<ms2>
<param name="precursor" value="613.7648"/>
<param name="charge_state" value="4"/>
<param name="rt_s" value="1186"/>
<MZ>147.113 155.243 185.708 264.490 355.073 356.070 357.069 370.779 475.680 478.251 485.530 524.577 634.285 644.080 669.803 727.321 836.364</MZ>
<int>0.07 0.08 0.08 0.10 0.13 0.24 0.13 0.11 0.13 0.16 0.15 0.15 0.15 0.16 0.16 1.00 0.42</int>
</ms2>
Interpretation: RNYSGTDHHGAAADYDDQTETK, 90%
Calculated monoisotopic mass: 2451.0323 Da | Bond coverage: 6 of 21 | Observed mass: 2451.030 Da | Order taken from the database: R1-A12, D16-Q18, T19-T21
Fragment assignments: y1 at 147.113, y4 at 478.251, b12^2 at 634.285, b13^2 at 669.803, b14^2 at 727.321, y7 at 836.364

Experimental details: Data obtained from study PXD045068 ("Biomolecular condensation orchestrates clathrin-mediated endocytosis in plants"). The sample is from Arabidopsis thaliana. Conditions of this sample: strain: PSB-D; material: cell suspension culture. Digested with trypsin. What were the spectra measured on? Q Exactive.